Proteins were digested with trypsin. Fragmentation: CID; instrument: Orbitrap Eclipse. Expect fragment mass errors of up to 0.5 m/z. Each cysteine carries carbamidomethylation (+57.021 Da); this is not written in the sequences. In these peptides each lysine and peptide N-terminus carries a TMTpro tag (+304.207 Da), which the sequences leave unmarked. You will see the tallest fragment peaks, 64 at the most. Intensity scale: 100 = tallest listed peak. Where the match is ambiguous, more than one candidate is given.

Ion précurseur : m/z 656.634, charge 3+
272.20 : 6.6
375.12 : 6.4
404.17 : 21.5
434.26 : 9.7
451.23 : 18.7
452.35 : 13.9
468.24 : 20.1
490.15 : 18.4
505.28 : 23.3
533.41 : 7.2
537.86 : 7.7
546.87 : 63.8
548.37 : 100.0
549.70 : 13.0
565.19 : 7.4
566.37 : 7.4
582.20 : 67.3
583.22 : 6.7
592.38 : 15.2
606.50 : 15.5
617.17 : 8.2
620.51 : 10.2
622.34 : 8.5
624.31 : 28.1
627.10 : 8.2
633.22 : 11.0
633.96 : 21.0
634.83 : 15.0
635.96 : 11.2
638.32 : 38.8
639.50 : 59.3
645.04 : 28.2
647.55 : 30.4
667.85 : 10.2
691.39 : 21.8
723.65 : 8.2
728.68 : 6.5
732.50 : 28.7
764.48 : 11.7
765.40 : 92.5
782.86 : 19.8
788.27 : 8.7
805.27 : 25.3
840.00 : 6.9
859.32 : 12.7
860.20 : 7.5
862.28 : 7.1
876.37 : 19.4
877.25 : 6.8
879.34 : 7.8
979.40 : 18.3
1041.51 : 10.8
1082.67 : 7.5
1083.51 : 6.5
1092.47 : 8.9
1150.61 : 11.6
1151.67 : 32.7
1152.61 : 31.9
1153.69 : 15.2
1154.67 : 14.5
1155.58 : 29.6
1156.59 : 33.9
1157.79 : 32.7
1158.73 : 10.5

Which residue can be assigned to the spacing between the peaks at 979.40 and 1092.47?
The match is leucine or isoleucine (L/I): gap 113.07, residue mass 113.08.

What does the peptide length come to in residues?
Length: 17 residues.

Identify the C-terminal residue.
Residue: arginine (R).

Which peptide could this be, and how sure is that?
  GGNESDDLANGETGGDR 0.99

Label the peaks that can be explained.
{"b9^2": 582.20, "b8^2": 546.87, "b10^2": 639.50, "b12^2": 732.50, "y8": 805.27, "y5 or a3": 505.28, "y7": 691.39, "y4": 404.17, "b13^2": 782.86, "y9": 876.37, "b7": 979.40, "b11^2": 667.85, "b8": 1092.47, "y6-NH3": 617.17, "b8-H2O^2": 537.86, "b3": 533.41, "b15^2": 840.00, "y9 M+1": 877.25, "y2-H2O": 272.20}

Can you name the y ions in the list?
y4, y7, y8 and y9.